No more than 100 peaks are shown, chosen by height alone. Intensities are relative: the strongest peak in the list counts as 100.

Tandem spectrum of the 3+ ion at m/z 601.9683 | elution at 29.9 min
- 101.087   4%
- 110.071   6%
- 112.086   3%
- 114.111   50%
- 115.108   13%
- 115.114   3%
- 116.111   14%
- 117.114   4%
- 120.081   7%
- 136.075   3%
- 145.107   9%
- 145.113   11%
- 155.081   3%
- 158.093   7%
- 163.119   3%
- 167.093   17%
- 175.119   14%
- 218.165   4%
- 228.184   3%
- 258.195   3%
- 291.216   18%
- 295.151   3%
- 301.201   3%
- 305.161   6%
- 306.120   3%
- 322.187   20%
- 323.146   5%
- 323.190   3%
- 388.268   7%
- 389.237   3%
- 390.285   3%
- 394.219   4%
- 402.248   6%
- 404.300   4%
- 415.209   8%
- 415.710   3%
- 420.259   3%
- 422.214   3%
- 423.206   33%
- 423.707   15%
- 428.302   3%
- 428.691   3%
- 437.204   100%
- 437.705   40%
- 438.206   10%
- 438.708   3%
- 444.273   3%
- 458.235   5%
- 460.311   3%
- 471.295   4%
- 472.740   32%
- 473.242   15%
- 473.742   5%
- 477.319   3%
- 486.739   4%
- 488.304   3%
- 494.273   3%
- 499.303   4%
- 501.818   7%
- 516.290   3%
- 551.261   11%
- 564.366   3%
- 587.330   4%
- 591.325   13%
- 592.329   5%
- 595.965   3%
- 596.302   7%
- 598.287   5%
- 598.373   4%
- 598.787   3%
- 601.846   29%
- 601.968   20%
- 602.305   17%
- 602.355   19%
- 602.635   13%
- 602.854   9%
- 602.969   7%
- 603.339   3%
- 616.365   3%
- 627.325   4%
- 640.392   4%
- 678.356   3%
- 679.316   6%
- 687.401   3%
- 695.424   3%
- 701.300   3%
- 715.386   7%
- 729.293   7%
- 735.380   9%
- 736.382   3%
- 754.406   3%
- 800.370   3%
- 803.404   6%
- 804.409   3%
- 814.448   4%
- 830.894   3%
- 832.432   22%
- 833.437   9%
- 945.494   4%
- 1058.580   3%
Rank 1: [+144.1021]-YNEQH[+57.0215]VPGSPFTAR (90%)
Theoretical neutral mass: 1802.8822 Da; Explained intensity: 52%; Protein: Filamin-A (FLNA, P21333); Protein's organism: Homo sapiens; Observed mass: 1802.883 Da
Matched peaks:
437.20: b5^2
114.11: reporter
437.71: b5^2 M+1
832.43: y8
601.97: prec^3
602.31: prec^3 M+1
175.12: y1
116.11: reporter
115.11: reporter
591.33: y5
602.64: prec^3 M+2
551.26: b3
438.21: b5^2 M+2
833.44: y8 M+1
735.38: y7
602.97: prec^3 M+3
120.08: imm F
596.30: prec-17^3
158.09: y1-17
679.32: b4
110.07: imm H
598.29: b9-18^2
592.33: y5 M+1
627.33: y11^2
486.74: b6^2
117.11: reporter
394.22: a2
494.27: y4
736.38: y7 M+1
136.08: imm Y
428.69: b5-17^2
595.97: prec-18^3
678.36: y6
598.79: b9-18^2 M+1
112.09: imm R-17
438.71: b5^2 M+3
115.11: reporter
422.21: b2

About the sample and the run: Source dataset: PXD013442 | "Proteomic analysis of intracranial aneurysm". This one is from Homo sapiens. Sample conditions: material: brain vessel tissue; groups in itraq mix: control and three intracranial aneurysm subgroups (pooled). Proteolysis was carried out with trypsin. The instrument in this experiment was LTQ Orbitrap; ions were fragmented by HCD.